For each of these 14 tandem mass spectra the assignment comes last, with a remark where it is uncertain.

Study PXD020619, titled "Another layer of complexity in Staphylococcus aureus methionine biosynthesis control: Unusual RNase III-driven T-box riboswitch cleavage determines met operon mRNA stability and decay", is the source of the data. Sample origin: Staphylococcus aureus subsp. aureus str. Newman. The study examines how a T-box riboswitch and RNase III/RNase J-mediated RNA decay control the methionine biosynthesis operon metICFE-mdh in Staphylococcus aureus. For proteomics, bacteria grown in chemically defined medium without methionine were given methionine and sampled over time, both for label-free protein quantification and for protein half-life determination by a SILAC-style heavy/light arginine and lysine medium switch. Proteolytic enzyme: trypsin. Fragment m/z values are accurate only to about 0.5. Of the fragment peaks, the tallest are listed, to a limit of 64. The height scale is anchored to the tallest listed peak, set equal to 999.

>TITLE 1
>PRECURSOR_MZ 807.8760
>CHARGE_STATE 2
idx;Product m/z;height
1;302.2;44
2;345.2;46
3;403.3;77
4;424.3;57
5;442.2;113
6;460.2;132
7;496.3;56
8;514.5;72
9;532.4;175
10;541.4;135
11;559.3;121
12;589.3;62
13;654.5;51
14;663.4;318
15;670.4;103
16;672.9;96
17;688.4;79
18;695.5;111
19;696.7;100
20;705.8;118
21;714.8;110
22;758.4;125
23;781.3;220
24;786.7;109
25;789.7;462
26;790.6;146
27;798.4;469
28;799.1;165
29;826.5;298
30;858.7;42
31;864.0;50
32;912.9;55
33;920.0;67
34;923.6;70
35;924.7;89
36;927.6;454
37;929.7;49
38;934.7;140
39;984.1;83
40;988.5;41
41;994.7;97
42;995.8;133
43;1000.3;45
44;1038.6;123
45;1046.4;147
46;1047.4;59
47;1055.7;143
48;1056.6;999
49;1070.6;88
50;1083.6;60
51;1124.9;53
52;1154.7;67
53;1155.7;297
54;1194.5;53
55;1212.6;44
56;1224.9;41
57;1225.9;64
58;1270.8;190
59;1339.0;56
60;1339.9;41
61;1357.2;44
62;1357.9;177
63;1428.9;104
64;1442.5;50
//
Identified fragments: 302.2 = y(2)+ +FK[+8.0142], 403.3 = y(3)+ +T, 532.4 = y(4)+ +E, 663.4 = y(5)+ +M, 826.5 = y(6)+ +Y, 927.6 = y(7)+ +T, 1056.6 = y(8)+ +E, 1155.7 = y(9)+ +V, 1270.8 = y(10)+ +D, 1357.9 = y(11)+ +S, 1428.9 = y(12)+ +A, 758.4 = y(13)++ +S, 345.2 = b(4)+, 460.2 = b(5)+ +D, 559.3 = b(6)+ +V, 688.4 = b(7)+ +E, 1083.6 = b(10)+ +TYM, 1212.6 = b(11)+ +E, 514.5 = y(4)-H2O+, 1038.6 = y(8)-H2O+, 442.2 = b(5)-H2O+, 541.4 = b(6)-H2O+, 670.4 = b(7)-H2O+, 1194.5 = b(11)-H2O+, 798.4 = p-H2O++
What it could be: {"VSASDVETYMETFK[+8.0142]": "high, 99%"}
Modifications: a heavy SILAC label on K14
Precursor mass error: +0.0 ppm
Measured neutral mass: 1613.737 Da

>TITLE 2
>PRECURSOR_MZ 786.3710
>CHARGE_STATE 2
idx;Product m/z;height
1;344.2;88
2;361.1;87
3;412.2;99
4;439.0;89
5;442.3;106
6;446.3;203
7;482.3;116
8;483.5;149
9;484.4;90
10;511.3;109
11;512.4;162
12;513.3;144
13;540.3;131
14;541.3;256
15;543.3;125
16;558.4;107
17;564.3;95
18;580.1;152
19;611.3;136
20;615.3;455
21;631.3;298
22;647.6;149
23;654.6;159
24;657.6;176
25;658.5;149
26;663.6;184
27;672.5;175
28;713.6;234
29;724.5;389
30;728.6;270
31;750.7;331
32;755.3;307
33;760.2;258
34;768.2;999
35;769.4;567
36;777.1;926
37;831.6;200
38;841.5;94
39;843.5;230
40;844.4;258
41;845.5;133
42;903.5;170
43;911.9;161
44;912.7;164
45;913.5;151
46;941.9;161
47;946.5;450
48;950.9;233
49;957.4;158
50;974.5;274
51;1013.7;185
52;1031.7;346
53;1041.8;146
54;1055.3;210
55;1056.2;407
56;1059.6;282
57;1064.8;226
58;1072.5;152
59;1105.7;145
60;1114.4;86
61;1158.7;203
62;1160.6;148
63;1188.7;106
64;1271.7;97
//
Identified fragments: 558.4 = y(5)+, 615.3 = y(6)+ +G, 728.6 = y(7)+ +I, 843.5 = y(8)+ +D, 974.5 = y(9)+ +M, 1031.7 = y(10)+ +G, 1160.6 = y(11)+ +E, 412.2 = b(4)+, 541.3 = b(5)+ +E, 844.4 = b(8)+ +GMD, 957.4 = b(9)+ +I, 540.3 = y(5)-H2O+, 1271.7 = y(12)-NH3+, 777.1 = p-H2O++, 845.5 = b(8)+ M+1
What it could be: {"PADQEGMDIGPNTVK": "high, 99%"}
Modifications: none
Precursor mass error: -1.4 ppm
Measured neutral mass: 1570.727 Da
Cleavage: one end was not made by the enzyme

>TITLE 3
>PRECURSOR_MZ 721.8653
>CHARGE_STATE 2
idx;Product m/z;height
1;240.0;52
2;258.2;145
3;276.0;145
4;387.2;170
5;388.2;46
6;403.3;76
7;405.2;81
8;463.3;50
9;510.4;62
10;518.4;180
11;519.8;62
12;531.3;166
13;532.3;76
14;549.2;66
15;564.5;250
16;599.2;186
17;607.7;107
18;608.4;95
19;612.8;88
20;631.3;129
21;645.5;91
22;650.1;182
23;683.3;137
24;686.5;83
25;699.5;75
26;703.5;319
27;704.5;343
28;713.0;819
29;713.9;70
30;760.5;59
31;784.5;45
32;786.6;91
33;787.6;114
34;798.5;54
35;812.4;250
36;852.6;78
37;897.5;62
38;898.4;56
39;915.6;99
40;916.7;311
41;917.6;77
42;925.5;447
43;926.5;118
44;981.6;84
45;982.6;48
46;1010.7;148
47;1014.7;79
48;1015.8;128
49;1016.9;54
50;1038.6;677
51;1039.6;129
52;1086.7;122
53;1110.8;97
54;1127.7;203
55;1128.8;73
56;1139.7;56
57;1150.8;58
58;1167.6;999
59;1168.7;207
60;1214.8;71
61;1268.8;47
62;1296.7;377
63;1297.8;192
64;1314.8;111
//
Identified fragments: 405.2 = y(3)+ +EEK, 518.4 = y(4)+ +L, 760.5 = y(6)+ +EL, 916.7 = y(7)+ +R, 1127.7 = y(9)+ +PN, 564.5 = y(9)++, 650.1 = y(11)++ +GN, 683.3 = b(6)+, 812.4 = b(7)+ +E, 925.5 = b(8)+ +L, 463.3 = b(8)++, 1038.6 = b(9)+ +L, 1167.6 = b(10)+ +E, 1296.7 = b(11)+ +E, 258.2 = y(2)-H2O+, 387.2 = y(3)-H2O+, 510.4 = b(5)-NH3+, 784.5 = a(7)+, 897.5 = a(8)+, 1139.7 = a(10)+, 713.0 = p-H2O++, 917.6 = y(7)+ M+1, 926.5 = b(8)+ M+1, 1039.6 = b(9)+ M+1, 1128.8 = y(9)+ M+1, 1168.7 = b(10)+ M+1, 1297.8 = b(11)+ M+1
What it could be: {"[+57.0215]-SGNPNRELLEEK": "medium, 75%"}
Measured neutral mass: 1441.716 Da

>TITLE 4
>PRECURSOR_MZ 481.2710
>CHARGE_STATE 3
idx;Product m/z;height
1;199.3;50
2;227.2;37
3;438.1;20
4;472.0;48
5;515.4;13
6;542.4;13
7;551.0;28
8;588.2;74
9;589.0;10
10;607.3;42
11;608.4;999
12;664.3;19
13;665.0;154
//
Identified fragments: 551.0 = y(9)++, 608.4 = y(10)++ +D, 665.0 = y(11)++ +I, 227.2 = b(2)+ +II, 588.2 = b(10)++, 199.3 = a(2)+
What it could be: {"IIDAFGMR[+10.0083]PYIK[+8.0142]": "fairly high, 90%"}
Modifications: a heavy SILAC label on R8 and a heavy SILAC label on K12
Precursor mass error: -0.4 ppm
Measured neutral mass: 1440.791 Da

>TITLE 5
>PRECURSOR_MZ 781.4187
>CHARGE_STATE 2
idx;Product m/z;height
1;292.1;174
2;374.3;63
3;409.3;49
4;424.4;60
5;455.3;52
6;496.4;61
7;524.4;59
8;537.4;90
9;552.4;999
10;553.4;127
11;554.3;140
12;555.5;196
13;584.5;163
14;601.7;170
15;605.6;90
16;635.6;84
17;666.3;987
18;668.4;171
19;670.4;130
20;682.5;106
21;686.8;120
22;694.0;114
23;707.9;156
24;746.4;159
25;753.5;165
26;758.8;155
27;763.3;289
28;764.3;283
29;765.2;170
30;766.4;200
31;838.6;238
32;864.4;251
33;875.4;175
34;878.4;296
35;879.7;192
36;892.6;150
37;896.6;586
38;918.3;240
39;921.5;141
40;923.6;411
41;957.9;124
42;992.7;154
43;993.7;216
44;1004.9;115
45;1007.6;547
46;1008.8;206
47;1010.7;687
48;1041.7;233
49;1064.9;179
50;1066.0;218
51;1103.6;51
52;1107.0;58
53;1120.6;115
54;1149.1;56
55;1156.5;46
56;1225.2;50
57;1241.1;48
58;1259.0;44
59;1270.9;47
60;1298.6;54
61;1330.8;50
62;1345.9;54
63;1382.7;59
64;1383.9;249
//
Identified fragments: 292.1 = y(2)+ +LC[+57.0215], 455.3 = y(3)+ +Y, 552.4 = y(4)+ +P, 666.3 = y(5)+ +N, 892.6 = y(7)+ +IL, 1007.6 = y(8)+ +D, 1120.6 = y(9)+ +I, 555.5 = b(5)+, 670.4 = b(6)+ +D, 896.6 = b(8)+ +IL, 1010.7 = b(9)+ +N, 1270.9 = b(11)+ +PY, 1383.9 = b(12)+ +L, 1103.6 = y(9)-NH3+, 1330.8 = y(11)-NH3+, 424.4 = b(4)-H2O+, 537.4 = b(5)-H2O+, 992.7 = b(9)-H2O+, 993.7 = b(9)-NH3+, 553.4 = y(4)+ M+1
What it could be: {"TLNLIDILNPYLC[+57.0215]": "high, 99%"}
Modifications: carbamidomethylation on C13
Precursor mass error: +0.4 ppm
Measured neutral mass: 1560.823 Da
Cleavage: one end was not made by the enzyme

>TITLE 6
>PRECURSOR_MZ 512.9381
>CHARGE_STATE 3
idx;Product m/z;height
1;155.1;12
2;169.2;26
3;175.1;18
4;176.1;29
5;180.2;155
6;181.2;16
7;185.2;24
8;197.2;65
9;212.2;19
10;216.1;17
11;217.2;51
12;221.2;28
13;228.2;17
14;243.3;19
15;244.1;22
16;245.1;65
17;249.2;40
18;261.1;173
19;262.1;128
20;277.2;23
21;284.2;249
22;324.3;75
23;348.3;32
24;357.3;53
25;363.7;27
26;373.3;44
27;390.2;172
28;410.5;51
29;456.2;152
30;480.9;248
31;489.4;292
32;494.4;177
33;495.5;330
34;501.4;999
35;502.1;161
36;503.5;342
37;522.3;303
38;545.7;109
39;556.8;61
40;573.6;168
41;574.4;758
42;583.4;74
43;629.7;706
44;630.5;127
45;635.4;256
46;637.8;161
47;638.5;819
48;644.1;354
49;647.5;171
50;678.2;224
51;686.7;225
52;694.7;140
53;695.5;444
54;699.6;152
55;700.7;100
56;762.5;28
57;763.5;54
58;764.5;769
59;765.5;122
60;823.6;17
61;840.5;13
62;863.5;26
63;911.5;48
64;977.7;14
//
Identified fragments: 155.1 = y(1)+ +K[+8.0142], 647.5 = y(6)+, 324.3 = y(6)++, 762.5 = y(7)+ +D, 863.5 = y(8)+ +T, 489.4 = y(9)++ +N, 545.7 = y(10)++ +I, 574.4 = y(11)++ +G, 638.5 = y(12)++ +Q, 695.5 = y(13)++ +N, 390.2 = b(3)+ +FNQ, 244.1 = b(2)-H2O+, 245.1 = b(2)-NH3+
What it could be: {"FNQGINTDGDALK[+8.0142]K[+8.0142]": "high, 99%"}
Modifications: a heavy SILAC label on K13 and a heavy SILAC label on K14
Precursor mass error: +0.7 ppm
Measured neutral mass: 1535.792 Da

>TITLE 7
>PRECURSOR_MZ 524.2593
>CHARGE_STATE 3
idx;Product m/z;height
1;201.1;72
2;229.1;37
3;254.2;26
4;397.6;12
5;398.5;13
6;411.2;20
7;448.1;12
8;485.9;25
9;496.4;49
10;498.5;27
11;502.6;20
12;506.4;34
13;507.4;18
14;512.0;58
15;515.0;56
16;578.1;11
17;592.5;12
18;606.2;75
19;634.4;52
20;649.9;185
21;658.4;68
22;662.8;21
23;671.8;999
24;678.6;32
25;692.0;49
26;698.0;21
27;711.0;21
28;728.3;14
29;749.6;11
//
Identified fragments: 671.8 = y(10)++, 229.1 = b(2)+ +DI, 506.4 = b(8)++, 201.1 = a(2)+
What it could be: {"DIMEEEK[+8.0142]QEYLK[+8.0142]": "medium, 70%"}
Measured neutral mass: 1569.756 Da

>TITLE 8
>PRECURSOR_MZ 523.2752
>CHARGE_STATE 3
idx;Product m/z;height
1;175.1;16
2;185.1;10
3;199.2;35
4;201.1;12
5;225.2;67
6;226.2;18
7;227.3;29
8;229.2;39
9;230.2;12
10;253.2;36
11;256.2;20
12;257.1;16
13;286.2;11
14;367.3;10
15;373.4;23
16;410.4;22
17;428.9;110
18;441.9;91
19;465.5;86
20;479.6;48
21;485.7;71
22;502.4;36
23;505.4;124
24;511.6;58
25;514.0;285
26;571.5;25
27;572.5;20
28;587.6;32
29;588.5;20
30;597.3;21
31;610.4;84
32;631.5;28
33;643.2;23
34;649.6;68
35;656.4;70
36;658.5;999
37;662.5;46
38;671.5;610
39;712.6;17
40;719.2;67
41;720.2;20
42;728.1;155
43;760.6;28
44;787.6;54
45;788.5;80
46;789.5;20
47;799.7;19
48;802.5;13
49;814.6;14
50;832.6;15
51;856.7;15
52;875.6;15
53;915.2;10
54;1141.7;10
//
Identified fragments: no assignments
What it could be: unidentified
Measured neutral mass: 1566.804 Da

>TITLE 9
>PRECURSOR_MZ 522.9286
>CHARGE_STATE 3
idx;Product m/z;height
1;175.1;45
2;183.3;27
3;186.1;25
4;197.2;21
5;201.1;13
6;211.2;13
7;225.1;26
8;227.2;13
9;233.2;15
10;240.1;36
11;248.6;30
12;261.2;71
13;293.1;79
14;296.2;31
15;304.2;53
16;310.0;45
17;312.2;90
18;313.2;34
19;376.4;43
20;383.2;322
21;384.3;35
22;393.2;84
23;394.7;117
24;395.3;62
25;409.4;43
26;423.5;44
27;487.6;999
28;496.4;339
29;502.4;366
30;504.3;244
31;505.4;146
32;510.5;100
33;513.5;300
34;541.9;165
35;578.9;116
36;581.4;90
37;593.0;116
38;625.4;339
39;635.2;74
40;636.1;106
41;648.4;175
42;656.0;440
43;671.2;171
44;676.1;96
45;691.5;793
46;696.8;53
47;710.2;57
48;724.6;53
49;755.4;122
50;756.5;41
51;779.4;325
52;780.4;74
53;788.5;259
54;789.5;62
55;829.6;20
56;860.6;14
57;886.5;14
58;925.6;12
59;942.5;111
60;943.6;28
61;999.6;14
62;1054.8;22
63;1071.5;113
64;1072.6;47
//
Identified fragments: 175.1 = y(1)+ +R, 312.2 = y(2)+ +H, 383.2 = y(3)+ +A, 496.4 = y(4)+ +I, 625.4 = y(5)+ +E, 788.5 = y(6)+ +Y, 394.7 = y(6)++, 541.9 = y(8)++ +YM, 656.0 = y(10)++ +LD, 691.5 = y(11)++ +A, 186.1 = b(1)+ +[+57.0215]-K, 648.4 = b(5)+, 779.4 = b(6)+ +M, 942.5 = b(7)+ +Y, 1071.5 = b(8)+ +E, 593.0 = b(9)++ +I, 696.8 = b(11)++ +AH, 384.3 = y(3)+ M+1, 780.4 = b(6)+ M+1, 789.5 = y(6)+ M+1, 943.6 = b(7)+ M+1, 1072.6 = b(8)+ M+1
What it could be: {"[+57.0215]-KALDYMYEIAHR": "medium, 75%", "K[+57.0215]ALDYMYEIAHR": "very low, 15%"}
The doubt is over which residue is modified.
Measured neutral mass: 1565.764 Da

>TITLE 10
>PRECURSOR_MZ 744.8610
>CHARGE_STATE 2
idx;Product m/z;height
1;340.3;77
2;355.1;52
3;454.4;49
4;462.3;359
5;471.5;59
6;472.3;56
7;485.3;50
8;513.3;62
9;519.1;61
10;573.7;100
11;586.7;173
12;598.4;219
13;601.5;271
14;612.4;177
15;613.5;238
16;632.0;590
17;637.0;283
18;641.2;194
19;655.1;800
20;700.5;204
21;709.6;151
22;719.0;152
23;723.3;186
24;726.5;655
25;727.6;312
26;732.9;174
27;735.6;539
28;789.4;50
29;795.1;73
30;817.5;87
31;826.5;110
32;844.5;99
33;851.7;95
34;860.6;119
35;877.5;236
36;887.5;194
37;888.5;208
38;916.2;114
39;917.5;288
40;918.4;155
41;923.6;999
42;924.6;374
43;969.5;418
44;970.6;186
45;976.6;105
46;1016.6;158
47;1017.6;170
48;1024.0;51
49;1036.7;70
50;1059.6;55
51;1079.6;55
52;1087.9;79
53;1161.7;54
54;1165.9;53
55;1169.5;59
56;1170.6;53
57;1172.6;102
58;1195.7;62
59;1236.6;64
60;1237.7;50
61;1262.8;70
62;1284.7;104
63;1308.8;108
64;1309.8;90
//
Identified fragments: 472.3 = y(3)+ +H[+57.0215]MK, 601.5 = y(4)+ +E, 877.5 = y(6)+ +YL, 976.6 = y(7)+ +V, 1172.6 = y(9)+ +PV, 513.3 = b(5)+, 612.4 = b(6)+ +V, 888.5 = b(8)+ +YL, 1017.6 = b(9)+ +E, 454.4 = y(3)-H2O+, 485.3 = a(5)+, 735.6 = p-H2O++
What it could be: {"SNDPVVYLEH[+57.0215]MK": "very low, 35%"}
Measured neutral mass: 1487.707 Da

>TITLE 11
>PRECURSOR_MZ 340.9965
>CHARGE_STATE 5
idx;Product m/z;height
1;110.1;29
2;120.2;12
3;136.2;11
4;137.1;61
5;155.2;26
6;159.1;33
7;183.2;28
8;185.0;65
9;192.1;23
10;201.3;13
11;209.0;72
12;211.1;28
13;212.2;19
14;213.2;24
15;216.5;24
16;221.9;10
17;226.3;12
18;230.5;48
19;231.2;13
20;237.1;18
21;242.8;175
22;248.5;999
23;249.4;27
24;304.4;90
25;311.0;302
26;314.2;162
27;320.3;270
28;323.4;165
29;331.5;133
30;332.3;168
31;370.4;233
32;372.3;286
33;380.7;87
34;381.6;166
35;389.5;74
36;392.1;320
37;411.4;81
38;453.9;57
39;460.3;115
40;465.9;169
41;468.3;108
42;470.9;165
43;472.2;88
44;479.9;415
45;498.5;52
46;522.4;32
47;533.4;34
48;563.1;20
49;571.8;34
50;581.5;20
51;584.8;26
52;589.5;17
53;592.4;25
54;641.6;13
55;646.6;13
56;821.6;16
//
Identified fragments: 155.2 = y(1)+ +K[+8.0142], 533.4 = y(4)+ +IQH, 372.3 = y(6)++ +PL, 498.5 = y(8)++ +DH, 571.8 = y(9)++ +F, 381.6 = y(9)+++, 460.3 = b(4)+, 411.4 = b(7)++ +VFD, 479.9 = b(8)++ +H, 320.3 = b(8)+++, 584.8 = b(10)++ +PL, 137.1 = y(1)-H2O+, 470.9 = b(8)-H2O++ or b(12)+++, 110.1 = immonium H
What it could be: {"SK[+8.0142]VHVFDHPLIQHK[+8.0142]": "high, 99%"}
Modifications: a heavy SILAC label on K2 and a heavy SILAC label on K14
Precursor mass error: -1.9 ppm
Measured neutral mass: 1699.946 Da

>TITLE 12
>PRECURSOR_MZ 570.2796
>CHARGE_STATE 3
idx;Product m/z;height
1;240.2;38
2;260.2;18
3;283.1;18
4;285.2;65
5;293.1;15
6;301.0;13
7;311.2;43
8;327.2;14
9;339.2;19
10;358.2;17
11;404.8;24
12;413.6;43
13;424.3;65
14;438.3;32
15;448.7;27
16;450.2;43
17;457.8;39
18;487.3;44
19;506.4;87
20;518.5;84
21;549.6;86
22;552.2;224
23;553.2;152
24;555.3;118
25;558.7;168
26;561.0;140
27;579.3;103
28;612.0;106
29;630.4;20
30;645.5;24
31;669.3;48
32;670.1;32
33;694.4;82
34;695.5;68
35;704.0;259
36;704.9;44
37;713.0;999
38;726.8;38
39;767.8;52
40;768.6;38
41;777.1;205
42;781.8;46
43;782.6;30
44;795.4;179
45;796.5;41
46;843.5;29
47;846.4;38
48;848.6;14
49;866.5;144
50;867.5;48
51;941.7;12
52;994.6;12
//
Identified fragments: 450.2 = y(3)+ +FQR, 579.3 = y(4)+ +E, 694.4 = y(5)+ +D, 795.4 = y(6)+ +T, 866.5 = y(7)+ +A, 994.6 = y(8)+ +K, 612.0 = y(10)++ +NN, 669.3 = y(11)++ +D, 713.0 = y(12)++ +S, 777.1 = y(13)++ +K, 518.5 = y(13)+++, 487.3 = b(4)+, 843.5 = b(7)+ +NNK, 457.8 = b(8)++ +A, 630.4 = b(11)++ +TDE, 704.0 = b(12)++ or y(12)-H2O++, 796.5 = y(6)+ M+1, 867.5 = y(7)+ M+1
What it could be: {"[+57.0215]-VKSDNNKATDEFQR": "medium, 70%"}
Measured neutral mass: 1707.817 Da

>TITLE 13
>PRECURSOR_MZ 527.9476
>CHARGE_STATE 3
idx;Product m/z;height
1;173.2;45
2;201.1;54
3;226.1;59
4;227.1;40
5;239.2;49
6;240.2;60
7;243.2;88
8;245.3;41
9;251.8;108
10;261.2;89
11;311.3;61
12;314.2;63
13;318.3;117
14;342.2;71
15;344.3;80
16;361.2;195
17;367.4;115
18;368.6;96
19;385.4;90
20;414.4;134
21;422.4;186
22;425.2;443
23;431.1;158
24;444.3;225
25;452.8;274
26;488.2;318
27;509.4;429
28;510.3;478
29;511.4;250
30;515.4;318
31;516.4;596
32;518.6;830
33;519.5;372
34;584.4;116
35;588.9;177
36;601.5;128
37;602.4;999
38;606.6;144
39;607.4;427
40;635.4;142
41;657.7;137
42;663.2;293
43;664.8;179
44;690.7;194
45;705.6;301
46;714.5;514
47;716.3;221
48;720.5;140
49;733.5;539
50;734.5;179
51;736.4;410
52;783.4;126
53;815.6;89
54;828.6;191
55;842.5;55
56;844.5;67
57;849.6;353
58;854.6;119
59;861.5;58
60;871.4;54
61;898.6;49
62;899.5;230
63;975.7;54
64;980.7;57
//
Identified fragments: 311.3 = y(3)+ +GVK[+8.0142], 602.4 = y(5)+ +YQ, 733.5 = y(6)+ +M, 367.4 = y(6)++, 861.5 = y(7)+ +Q, 431.1 = y(7)++, 975.7 = y(8)+ +N, 488.2 = y(8)++, 601.5 = y(10)++ +II, 607.4 = b(5)+, 361.2 = b(6)++ +N, 849.6 = b(7)+ +Q, 425.2 = b(7)++, 980.7 = b(8)+ +M, 664.8 = b(11)++ +YQG, 714.5 = b(12)++ +V, 584.4 = y(5)-H2O+, 844.5 = y(7)-NH3+, 705.6 = b(12)-H2O++, 422.4 = y(4)-NH3+ or y(7)-H2O++, 734.5 = y(6)+ M+1
What it could be: {"K[+8.0142]EDIINQMYQGVK[+8.0142]": "high, 99%"}
Modifications: a heavy SILAC label on K1 and a heavy SILAC label on K13
Precursor mass error: +0.4 ppm
Measured neutral mass: 1580.821 Da

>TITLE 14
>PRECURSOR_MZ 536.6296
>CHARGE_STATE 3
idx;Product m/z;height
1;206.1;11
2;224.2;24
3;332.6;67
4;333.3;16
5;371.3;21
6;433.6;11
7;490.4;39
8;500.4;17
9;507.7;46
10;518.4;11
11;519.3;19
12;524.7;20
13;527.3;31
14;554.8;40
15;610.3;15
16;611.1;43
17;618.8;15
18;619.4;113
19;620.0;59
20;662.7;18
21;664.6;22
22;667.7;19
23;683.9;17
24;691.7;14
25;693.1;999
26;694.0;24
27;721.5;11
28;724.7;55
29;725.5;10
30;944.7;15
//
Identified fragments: 664.6 = y(5)+, 490.4 = y(8)++ +LSD, 554.8 = y(9)++ +E, 619.4 = y(10)++ +E, 693.1 = y(11)++ +F, 224.2 = b(2)+ +SK[+8.0142], 371.3 = b(3)+ +F, 500.4 = b(4)+ +E
What it could be: {"SK[+8.0142]FEELSDSLIR[+10.0083]R[+10.0083]": "high, 99%"}
Modifications: a heavy SILAC label on K2, a heavy SILAC label on R12 and a heavy SILAC label on R13
Precursor mass error: -0.2 ppm
Measured neutral mass: 1606.867 Da